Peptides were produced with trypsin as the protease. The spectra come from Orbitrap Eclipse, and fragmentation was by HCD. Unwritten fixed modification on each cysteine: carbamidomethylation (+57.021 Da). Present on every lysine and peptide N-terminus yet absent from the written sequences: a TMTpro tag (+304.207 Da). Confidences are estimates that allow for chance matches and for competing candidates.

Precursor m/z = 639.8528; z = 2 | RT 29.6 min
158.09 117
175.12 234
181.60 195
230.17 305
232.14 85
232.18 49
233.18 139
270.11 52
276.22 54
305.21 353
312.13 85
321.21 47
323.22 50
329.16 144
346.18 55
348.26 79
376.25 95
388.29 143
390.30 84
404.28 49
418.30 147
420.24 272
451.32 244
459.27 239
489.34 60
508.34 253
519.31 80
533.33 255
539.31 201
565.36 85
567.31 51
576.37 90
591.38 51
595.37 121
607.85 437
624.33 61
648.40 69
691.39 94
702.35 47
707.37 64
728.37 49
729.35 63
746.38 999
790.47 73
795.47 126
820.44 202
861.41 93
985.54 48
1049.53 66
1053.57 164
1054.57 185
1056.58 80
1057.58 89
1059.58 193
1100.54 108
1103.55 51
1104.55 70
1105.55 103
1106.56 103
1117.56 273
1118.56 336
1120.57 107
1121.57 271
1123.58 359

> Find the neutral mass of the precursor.
The calculation (m/z − 1.00728) × 2 returns 1277.691 Da.

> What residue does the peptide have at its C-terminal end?
Arginine, i.e. R.

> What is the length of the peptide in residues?
A total of 9 residues.

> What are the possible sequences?
LDGTEINGR (99%)

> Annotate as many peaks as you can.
{"y7": 746.38, "cleaved tag": 305.21, "b2": 533.33, "y4": 459.27, "y1": 175.12, "b5": 820.44, "b1": 418.30, "y3-NH3": 329.16, "y1-NH3": 158.09, "b4": 691.39, "y8": 861.41, "y2": 232.14, "a1": 390.30, "y7-NH3": 729.35, "y3": 346.18, "y7-H2O": 728.37}